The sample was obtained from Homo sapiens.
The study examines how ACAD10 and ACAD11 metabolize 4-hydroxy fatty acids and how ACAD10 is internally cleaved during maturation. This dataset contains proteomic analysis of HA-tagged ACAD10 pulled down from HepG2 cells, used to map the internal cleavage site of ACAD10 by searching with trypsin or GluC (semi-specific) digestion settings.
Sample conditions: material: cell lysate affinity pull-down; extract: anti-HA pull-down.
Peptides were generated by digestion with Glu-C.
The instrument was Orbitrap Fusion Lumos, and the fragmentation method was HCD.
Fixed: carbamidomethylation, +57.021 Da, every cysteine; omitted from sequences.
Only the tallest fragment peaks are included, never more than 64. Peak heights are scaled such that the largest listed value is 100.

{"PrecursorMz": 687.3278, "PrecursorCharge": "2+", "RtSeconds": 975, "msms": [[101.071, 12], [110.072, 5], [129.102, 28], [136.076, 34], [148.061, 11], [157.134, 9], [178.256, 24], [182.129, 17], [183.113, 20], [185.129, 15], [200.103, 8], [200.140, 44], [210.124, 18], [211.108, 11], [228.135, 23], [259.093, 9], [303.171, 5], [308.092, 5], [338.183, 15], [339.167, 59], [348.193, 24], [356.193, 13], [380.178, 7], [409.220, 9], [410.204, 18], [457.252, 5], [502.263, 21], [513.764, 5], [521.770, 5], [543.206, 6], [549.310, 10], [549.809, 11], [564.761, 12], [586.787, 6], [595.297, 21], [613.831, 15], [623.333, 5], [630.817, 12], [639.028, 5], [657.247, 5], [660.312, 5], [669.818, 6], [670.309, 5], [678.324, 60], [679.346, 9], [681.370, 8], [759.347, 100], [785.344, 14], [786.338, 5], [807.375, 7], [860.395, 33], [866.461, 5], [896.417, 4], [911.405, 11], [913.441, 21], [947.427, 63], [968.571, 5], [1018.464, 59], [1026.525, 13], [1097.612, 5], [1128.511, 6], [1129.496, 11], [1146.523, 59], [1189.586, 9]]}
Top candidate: QVQASTPCPRTE
Estimated probability: 99%
Mods: only the fixed ones; Molecular formula: C55H92N18O21S; Calculated monoisotopic mass: 1372.6405 Da; Explained intensity: 61%; Cleavages seen: 7 of 11; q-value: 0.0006; From protein: Ribosome biogenesis protein BOP1 (BOP1, Q14137); Species: Homo sapiens; Neutral mass: 1372.641 Da; Order not shown by the fragments: Q1-V2, P7-C8, P9-T11
Ions assigned: y1 at 148.061, y4 at 502.263, y6 at 759.347, y6++ at 380.178, y7 at 860.395, y8 at 947.427, y9 at 1018.464, y10 at 1146.523, b2 at 228.135, b3 at 356.193, y10-H2O at 1128.511, y10-NH3 at 1129.496, y10-H2O++ at 564.761, b2-H2O at 210.124, b2-NH3 at 211.108, b3-H2O at 338.183, b3-NH3 at 339.167, b4-H2O at 409.220, b4-NH3 at 410.204, a1 at 101.071, a2 at 200.140, p-H2O++ at 678.324, QA internal at 200.103